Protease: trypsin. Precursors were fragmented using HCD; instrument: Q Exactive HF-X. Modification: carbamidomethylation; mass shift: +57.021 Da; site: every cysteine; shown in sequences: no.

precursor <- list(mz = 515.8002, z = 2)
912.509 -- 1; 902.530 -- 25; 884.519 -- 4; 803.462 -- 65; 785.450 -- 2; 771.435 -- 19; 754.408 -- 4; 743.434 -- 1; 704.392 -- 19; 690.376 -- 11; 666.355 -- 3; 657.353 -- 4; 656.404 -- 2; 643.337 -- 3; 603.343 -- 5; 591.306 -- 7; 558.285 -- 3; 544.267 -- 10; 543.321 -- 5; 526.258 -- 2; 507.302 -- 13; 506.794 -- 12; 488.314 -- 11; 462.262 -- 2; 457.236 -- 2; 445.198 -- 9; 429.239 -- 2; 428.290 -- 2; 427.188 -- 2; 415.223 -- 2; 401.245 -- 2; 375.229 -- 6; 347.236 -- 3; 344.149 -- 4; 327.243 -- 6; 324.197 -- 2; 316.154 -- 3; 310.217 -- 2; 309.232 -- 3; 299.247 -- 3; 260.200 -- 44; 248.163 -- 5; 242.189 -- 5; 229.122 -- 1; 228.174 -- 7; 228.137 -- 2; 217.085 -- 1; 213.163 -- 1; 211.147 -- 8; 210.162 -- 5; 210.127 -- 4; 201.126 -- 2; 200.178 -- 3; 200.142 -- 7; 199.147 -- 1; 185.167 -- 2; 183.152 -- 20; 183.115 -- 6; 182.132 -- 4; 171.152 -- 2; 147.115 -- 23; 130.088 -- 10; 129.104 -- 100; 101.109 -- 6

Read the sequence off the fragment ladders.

The precursor at m/z 515.8002 with charge 2+ has a neutral mass of 1029.586 Da.

We read the y series from the C-terminus, starting from water plus a proton (19.018):
y1 147.115: +128.097 = K
y2 248.163: +101.048 = T
y3 347.236: +99.073 = V
y4 462.262: +115.026 = D
y5 591.306: +129.044 = E
y6 690.376: +99.070 = V
y7 803.462: +113.086 = L/I
y8 902.530: +99.068 = V
Remaining mass between the last y ion and MH+: 128.06 = Q

It matches QVIVEDVTK, which is 1029.571 Da by calculation. The masses do not tell L from I, so that choice is not read from the ladders.

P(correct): 99%
Fragment matches: y1 147.12, y2 248.16, y3 347.24, y4 462.26, y5 591.31, y6 690.38, y7 803.46, y8 902.53, b2 228.14, y1-H2O 129.10, y1-NH3 130.09, y7-H2O 785.45, y8-H2O 884.52, b2-H2O 210.13, b3-NH3 324.20, b6-H2O 666.36, a2 200.14, precursor-H2O^2 506.79, DVT internal 316.15, VED internal 344.15, EDVT internal 445.20, IVED internal 457.24, immonium K 101.11